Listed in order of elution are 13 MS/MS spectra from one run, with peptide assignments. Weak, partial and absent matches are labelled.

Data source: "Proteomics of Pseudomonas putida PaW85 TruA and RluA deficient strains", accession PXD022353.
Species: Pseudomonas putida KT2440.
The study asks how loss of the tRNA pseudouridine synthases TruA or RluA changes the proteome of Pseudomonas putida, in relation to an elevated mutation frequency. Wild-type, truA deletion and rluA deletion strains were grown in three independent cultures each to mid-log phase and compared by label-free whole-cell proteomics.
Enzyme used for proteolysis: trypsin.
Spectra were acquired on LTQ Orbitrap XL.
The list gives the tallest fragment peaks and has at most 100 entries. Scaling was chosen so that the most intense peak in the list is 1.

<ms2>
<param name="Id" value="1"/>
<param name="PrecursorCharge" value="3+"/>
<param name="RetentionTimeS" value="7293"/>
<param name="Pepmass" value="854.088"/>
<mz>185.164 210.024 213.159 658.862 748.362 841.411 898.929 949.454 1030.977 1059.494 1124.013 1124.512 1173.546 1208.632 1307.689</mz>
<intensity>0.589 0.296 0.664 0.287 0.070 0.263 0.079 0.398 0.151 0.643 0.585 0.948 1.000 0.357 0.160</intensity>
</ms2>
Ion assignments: 185.164 -> a2, 213.159 -> b2, 748.362 -> y13²⁺, 841.411 -> y15²⁺, 898.929 -> y16²⁺, 949.454 -> y17²⁺, 1030.977 -> y18²⁺, 1059.494 -> y19²⁺, 1124.013 -> y20²⁺, 1124.512 -> y20²⁺ M+1, 1173.546 -> y21²⁺
Rank 1: VIVEGYTDSVGSANYNQTLSERR isolated at M+2
Confidence: probable, 90%
Bond coverage: 8 of 22

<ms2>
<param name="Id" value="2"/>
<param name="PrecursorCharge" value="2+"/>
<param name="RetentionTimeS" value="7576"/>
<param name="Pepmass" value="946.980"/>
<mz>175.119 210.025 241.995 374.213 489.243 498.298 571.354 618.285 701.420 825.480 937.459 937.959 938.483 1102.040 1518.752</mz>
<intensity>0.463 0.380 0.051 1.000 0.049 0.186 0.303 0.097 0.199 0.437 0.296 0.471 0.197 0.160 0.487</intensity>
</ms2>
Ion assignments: 175.119 -> y1, 374.213 -> y3, 489.243 -> y4, 498.298 -> b4, 618.285 -> y5, 937.459 -> precursor-H2O²⁺, 937.959 -> precursor-NH3²⁺, 1518.752 -> b13
Rank 1: ILRDNVYGTLEEDAQR isolated at M+1
Confidence: probable, 90%
Bond coverage: 5 of 15

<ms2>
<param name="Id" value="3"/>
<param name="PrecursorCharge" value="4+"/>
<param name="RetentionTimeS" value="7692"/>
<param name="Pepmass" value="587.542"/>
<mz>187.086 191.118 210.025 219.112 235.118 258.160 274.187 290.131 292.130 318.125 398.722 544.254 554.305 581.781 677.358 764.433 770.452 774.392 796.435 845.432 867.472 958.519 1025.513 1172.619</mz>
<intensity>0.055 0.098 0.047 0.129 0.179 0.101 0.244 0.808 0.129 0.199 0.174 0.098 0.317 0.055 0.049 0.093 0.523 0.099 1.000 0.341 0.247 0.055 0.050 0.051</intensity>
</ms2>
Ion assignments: 290.131 -> a2, 318.125 -> b2, 398.722 -> y7²⁺, 796.435 -> y7, 867.472 -> y8, 1172.619 -> y11
Rank 1: MWVNTYHEIPAHAPFGGYKK isolated at M+1
Confidence: possible, 60%
Runners-up: anything else [possible, 40%]

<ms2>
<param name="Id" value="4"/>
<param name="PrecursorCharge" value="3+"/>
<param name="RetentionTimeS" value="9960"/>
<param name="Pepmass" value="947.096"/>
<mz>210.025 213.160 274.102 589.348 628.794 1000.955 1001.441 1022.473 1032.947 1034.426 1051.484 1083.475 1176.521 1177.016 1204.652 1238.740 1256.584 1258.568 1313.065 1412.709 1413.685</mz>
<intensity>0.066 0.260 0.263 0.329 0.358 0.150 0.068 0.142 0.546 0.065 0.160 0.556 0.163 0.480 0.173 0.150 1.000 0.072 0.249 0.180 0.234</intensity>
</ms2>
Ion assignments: 213.160 -> b2, 274.102 -> SGE internal, 589.348 -> y5, 628.794 -> y11²⁺, 1000.955 -> y18-CH4SO²⁺, 1022.473 -> y9, 1032.947 -> y18²⁺, 1083.475 -> y19²⁺, 1176.521 -> y20²⁺, 1177.016 -> y20²⁺ M+1, 1256.584 -> y11, 1313.065 -> y23²⁺
Rank 1: LVSGEWTGTM[Oxidation]C[Carbamidomethyl]LTEPHC[Carbamidomethyl]GTDLGMLR isolated at M+2
Confidence: probable, 90%
Bond coverage: 7 of 24

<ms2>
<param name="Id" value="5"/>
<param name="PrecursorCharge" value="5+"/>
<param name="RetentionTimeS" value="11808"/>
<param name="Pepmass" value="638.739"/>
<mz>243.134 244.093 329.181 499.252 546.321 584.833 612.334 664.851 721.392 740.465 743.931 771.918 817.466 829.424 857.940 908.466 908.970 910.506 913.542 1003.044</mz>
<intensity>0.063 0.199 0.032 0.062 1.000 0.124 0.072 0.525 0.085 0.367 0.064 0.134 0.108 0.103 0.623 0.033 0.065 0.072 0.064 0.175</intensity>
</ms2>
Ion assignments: 243.134 -> LE internal, 244.093 -> b3, 499.252 -> b6, 584.833 -> y10²⁺, 612.334 -> b7, 664.851 -> y11²⁺, 721.392 -> y12²⁺, 740.465 -> y6, 771.918 -> y13²⁺, 829.424 -> y14²⁺, 857.940 -> y15²⁺, 908.466 -> y16²⁺, 908.970 -> y16²⁺ M+1
Rank 1: AGDIAALIGM[Oxidation]KDVTTGDTLC[Carbamidomethyl]NADKPIILER isolated at M+2
Confidence: probable, 90%
Bond coverage: 11 of 29

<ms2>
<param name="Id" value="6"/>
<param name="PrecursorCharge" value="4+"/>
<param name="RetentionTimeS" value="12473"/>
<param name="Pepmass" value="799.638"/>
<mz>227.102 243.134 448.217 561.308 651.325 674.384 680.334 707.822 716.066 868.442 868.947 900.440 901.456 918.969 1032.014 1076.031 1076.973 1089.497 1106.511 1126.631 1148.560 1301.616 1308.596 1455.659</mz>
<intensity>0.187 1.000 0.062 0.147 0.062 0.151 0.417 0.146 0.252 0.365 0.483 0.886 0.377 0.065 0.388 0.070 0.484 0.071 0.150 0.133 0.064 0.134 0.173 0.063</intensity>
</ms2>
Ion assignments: 448.217 -> y4, 561.308 -> y5, 651.325 -> y13²⁺, 674.384 -> y6, 1148.560 -> b12-NH3, 1301.616 -> y13
Rank 1: AIPNTPSEVAQGVTMYYAPSDADAALIDSAR isolated at M+1
Confidence: possible, 60%
Runners-up: anything else [possible, 40%]

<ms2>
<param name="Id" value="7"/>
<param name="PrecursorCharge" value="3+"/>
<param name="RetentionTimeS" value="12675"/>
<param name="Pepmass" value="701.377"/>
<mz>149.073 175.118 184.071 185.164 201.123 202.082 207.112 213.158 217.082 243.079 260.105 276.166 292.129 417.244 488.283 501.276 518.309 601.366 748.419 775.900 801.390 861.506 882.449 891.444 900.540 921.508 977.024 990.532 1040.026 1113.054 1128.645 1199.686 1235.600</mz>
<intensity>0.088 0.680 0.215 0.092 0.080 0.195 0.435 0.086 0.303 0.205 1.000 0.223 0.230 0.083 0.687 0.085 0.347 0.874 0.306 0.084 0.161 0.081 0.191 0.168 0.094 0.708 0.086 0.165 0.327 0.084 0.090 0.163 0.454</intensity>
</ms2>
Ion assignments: 175.118 -> y1, 185.164 -> LV-CO internal, 201.123 -> LS internal, 213.158 -> LV internal, 243.079 -> b2-NH3, 260.105 -> b2, 292.129 -> QY internal, 417.244 -> y3, 488.283 -> y4, 601.366 -> y5, 900.540 -> y8, 921.508 -> y16²⁺, 977.024 -> y17-NH3²⁺, 1128.645 -> y10, 1199.686 -> y11
Rank 1: MQYQITHADLSLVLALER isolated at M+1
Confidence: probable, 90%
Bond coverage: 8 of 17

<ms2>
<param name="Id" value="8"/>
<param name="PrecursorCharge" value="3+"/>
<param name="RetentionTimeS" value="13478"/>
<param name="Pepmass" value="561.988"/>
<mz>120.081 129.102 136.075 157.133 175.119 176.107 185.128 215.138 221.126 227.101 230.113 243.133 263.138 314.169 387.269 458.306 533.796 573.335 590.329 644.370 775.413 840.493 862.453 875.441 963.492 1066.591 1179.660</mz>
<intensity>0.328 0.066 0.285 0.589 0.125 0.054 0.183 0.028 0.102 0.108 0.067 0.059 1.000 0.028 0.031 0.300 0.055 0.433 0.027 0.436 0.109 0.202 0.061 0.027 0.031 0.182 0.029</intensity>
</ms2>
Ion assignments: 120.081 -> immonium F, 230.113 -> b2, 263.138 -> y2, 533.796 -> b9²⁺, 590.329 -> b10²⁺, 840.493 -> b7, 1066.591 -> b9, 1179.660 -> b10
Rank 1: TQLLRVEPELQLPF isolated at M+1
Confidence: probable, 85%
Runners-up: anything else [unlikely, 15%]
Bond coverage: 5 of 13

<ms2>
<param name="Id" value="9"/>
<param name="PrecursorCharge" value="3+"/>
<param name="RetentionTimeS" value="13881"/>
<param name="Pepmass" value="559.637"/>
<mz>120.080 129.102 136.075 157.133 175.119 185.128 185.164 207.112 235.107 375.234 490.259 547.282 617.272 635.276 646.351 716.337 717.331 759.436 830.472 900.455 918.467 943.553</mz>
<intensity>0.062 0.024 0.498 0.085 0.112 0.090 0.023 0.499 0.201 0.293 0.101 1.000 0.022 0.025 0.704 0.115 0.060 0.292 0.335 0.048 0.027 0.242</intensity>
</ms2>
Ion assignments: 136.075 -> immonium Y, 157.133 -> IA-CO internal, 175.119 -> y1, 185.128 -> IA internal, 207.112 -> a2, 235.107 -> b2, 375.234 -> y3, 490.259 -> y4, 547.282 -> y5, 617.272 -> b7-H2O, 635.276 -> b7, 646.351 -> y6, 716.337 -> b8-H2O, 759.436 -> y7, 830.472 -> y8, 900.455 -> b10-H2O, 918.467 -> b10, 943.553 -> y9
Rank 1: AYSAGNAVIALVGDLSR
Confidence: likely, 75%
Runners-up: AYTGGNAVIALVGDLSR [unlikely, 15%]

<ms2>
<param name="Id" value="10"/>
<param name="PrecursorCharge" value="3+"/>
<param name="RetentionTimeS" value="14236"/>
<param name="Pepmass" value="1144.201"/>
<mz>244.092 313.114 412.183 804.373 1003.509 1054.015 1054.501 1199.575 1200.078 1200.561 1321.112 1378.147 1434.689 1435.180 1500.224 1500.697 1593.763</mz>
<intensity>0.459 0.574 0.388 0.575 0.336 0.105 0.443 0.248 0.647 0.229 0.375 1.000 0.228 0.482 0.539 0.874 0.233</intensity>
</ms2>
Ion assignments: 244.092 -> b2, 313.114 -> b3-H2O, 412.183 -> b4-H2O, 804.373 -> y13²⁺, 1054.015 -> y18²⁺, 1199.575 -> y20²⁺, 1200.078 -> y20²⁺ M+1, 1321.112 -> y22²⁺, 1378.147 -> y23²⁺, 1434.689 -> y24²⁺, 1435.180 -> y24²⁺ M+1, 1500.224 -> y25²⁺
Rank 1: NESVMLNGWYQGLSELPEGTELDRAYWDR isolated at M+2
Confidence: probable, 85%
Runners-up: anything else [unlikely, 15%]
Bond coverage: 8 of 28

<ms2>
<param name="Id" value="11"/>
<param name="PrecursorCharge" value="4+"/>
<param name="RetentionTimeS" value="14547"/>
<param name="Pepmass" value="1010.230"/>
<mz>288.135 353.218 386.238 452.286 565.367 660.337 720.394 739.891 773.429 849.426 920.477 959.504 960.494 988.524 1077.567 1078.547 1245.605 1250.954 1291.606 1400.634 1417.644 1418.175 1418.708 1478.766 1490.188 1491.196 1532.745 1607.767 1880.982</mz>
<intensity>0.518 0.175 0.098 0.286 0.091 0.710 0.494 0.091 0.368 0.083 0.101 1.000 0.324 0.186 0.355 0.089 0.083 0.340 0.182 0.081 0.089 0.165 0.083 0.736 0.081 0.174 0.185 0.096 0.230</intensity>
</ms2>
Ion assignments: 288.135 -> b2, 660.337 -> y6, 773.429 -> y7, 959.504 -> y8, 1418.175 -> y27²⁺, 1490.188 -> b28²⁺
Rank 1: TWSAMFTYTLGGHALMLGHQQVGDDGGFVWLNQGSVR isolated at M+1
Confidence: unlikely, 35%
Runners-up: TWSAMFTYTLGGHALMLGHQQ[Deamidated]VGDDGGFVWLNQGSVR [unlikely, 10%]; TWSAMFTYTLGGHALMLGHQ[Deamidated]QVGDDGGFVWLNQGSVR [unlikely, 10%]; anything else [possible, 45%]

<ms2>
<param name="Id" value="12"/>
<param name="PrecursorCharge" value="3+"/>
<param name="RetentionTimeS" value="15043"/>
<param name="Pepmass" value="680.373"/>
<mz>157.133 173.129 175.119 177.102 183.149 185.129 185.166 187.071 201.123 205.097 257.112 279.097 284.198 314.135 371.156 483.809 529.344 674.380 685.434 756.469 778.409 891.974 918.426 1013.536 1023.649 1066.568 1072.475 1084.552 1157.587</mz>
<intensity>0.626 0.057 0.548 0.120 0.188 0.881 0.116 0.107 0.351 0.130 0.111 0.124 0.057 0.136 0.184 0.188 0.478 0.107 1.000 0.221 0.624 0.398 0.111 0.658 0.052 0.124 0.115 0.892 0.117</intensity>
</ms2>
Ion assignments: 175.119 -> y1, 185.166 -> a2, 284.198 -> VIA internal, 483.809 -> y10²⁺, 529.344 -> y5, 685.434 -> y7, 756.469 -> y8, 918.426 -> b9, 1072.475 -> b11
Rank 1: LVGDAEADFPGPLAGVIAGLR isolated at M+1
Confidence: probable, 90%
Bond coverage: 6 of 20

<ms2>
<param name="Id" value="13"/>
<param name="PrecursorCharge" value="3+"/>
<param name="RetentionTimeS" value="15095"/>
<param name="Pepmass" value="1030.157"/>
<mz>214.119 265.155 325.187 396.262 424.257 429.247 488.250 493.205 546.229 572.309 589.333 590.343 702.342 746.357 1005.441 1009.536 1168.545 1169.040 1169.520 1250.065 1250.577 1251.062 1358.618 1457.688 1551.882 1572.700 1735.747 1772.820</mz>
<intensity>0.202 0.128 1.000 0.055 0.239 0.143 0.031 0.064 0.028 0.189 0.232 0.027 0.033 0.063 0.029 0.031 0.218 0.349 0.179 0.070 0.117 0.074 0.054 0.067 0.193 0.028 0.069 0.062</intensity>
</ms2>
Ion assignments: 265.155 -> y2, 325.187 -> PLN internal, 424.257 -> PLNV internal, 488.250 -> YPLN internal, 493.205 -> b5, 546.229 -> b6-H2O, 572.309 -> y5-NH3, 589.333 -> y5, 746.357 -> b8-H2O, 1168.545 -> b22²⁺, 1169.040 -> b22²⁺ M+1, 1250.065 -> b23²⁺, 1250.577 -> b23²⁺ M+1
Rank 1: GSQGYASIDSNSDNDELRVIVDYPLNVF isolated at M+1
Confidence: possible, 55%
Runners-up: anything else [possible, 45%]